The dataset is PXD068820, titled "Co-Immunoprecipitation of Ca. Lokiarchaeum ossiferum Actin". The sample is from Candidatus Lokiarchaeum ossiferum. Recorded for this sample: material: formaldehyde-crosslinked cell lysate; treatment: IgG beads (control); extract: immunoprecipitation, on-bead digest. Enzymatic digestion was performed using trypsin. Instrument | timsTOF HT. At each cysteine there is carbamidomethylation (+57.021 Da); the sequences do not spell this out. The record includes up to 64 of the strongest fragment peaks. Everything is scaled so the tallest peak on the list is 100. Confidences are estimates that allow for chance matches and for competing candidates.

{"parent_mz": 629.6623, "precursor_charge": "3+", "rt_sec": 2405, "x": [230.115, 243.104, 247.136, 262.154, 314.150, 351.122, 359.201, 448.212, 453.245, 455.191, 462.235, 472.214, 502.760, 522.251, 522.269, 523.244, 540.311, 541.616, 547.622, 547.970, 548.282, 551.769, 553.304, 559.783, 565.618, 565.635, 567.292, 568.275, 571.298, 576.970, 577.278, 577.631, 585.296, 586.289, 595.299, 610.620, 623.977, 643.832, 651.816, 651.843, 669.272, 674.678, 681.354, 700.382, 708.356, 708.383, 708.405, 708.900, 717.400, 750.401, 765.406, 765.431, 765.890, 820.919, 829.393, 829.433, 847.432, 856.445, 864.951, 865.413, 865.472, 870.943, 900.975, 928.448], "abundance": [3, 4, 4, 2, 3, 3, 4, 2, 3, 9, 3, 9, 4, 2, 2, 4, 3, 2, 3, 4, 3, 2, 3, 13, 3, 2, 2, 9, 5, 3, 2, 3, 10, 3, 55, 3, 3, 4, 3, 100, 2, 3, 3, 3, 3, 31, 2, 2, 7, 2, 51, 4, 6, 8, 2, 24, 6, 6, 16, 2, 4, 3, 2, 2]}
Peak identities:
y2 262.154
y4 448.212
y6 717.400
y6++ 359.201
y9++ 502.760
y10++ 559.783
y11++ 595.299
y12++ 651.843
y13++ 708.383
y14++ 765.406
y15++ 829.433
y16++ 864.951
y16+++ 576.970
b3 230.115
b5 472.214
b6 585.296
y11-H2O++ 586.289
y15-NH3++ 820.919
y16-NH3++ 856.445
b5-NH3 455.191
b6-H2O 567.292
b6-NH3 568.275
b7-NH3 681.354
parent-NH3+++ 623.977
Proposed peptides: {"SAAQNIIANATDLRGESR": "near certain"}
Elemental formula: C76H131N27O29
Calculated monoisotopic mass: 1885.9606 Da
Precursor mass error: +2.4 ppm
Bonds covered: 11 of 17
Protein: DUF4139 domain-containing protein (NEF87_003447, A0ABY6HUF4)
Order not fixed by the main ion series: S1-A2, A10-D12, L13-R14, G15-E16, S17-R18